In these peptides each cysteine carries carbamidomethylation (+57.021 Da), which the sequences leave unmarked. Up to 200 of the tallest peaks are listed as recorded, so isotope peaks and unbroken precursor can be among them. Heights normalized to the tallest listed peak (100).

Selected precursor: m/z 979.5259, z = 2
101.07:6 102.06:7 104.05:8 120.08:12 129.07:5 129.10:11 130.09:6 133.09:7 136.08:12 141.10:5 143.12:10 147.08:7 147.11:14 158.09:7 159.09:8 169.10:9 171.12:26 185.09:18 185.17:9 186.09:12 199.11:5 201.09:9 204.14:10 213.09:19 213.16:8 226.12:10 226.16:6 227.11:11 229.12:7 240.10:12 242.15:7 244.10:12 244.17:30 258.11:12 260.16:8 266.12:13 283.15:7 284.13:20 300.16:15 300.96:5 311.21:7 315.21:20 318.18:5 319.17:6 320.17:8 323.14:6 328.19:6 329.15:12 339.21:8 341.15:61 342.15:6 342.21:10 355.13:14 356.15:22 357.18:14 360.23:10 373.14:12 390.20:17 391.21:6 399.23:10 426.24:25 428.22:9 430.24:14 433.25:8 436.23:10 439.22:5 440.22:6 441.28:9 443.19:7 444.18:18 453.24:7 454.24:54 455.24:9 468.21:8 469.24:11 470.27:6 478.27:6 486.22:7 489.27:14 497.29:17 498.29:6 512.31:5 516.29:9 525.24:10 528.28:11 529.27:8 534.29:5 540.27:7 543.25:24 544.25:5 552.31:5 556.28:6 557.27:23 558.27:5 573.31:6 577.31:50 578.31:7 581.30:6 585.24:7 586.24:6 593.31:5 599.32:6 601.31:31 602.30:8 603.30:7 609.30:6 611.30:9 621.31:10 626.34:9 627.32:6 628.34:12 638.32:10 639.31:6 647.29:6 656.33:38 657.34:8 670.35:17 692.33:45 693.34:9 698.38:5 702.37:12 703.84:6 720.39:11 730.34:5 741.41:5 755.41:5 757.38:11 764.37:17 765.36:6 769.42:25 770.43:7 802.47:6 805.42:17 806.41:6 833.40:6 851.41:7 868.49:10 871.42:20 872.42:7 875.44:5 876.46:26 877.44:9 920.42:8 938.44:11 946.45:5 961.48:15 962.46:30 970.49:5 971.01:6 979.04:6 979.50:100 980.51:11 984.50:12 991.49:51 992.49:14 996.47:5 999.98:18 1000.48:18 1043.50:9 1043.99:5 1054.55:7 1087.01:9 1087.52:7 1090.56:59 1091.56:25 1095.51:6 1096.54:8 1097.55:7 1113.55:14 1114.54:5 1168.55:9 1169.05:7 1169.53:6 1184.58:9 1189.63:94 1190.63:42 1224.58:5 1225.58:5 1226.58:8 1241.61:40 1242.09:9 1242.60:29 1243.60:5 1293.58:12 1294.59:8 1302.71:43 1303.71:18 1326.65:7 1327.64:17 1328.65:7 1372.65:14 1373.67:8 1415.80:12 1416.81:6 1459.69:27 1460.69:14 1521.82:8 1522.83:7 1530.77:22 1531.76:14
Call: VAEQDLIVVDALN[Deamidated]FDAPK
P(correct): 0.99
Alternative assignments: none in contention
Calculated monoisotopic mass: 1957.0044 Da
Precursor error: +16.8 ppm
Bonds covered: 16 of 17
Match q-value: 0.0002
Protein match: Large ribosomal subunit protein uL4 (rplD, A0A2R7ZTU5)
Precursor neutral mass: 1957.037 Da
Residues the ladder does not order: V1-A2
Peaks accounted for: 101.07 = Q immonium; 102.06 = E immonium; 120.08 = F immonium; 129.10 = y1-H2O; 130.09 = y1-NH3; 143.12 = a2; 147.11 = y1; 171.12 = b2; 226.16 = y2-H2O; 244.17 = y2; 284.13 = int DAP; 300.16 = b3; 315.21 = y3; 329.15 = int AEQ; 342.21 = int DLI; 355.13 = int EQD-H2O; 357.18 = int QDL; 373.14 = int EQD; 399.23 = int VDAL; 428.22 = b4; 430.24 = y4; 441.28 = int DLIV; 444.18 = int AEQD; 525.24 = b5-H2O; 543.25 = b5; 544.25 = b5 iso1; 577.31 = y5; 578.31 = y5 iso1; 628.34 = a6; 638.32 = b6-H2O; 639.31 = b6-NH3; 656.33 = b6; 657.34 = b6 iso1; 692.33 = y6; 693.34 = y6 iso1; 769.42 = b7; 770.43 = b7 iso1; 805.42 = y7; 806.41 = y7 iso1; 868.49 = b8; 876.46 = y8; 971.01 = precursor-NH3(2+); 991.49 = y9; 992.49 = y9 iso1; 1090.56 = y10; 1091.56 = y10 iso1; 1189.63 = y11; 1190.63 = y11 iso1; 1302.71 = y12; 1303.71 = y12 iso1; 1415.80 = y13; 1416.81 = y13 iso1

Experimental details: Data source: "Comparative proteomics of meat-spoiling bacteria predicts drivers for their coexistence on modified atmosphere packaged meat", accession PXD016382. The digestion used trypsin. Acquisition: HCD on Q Exactive HF-X.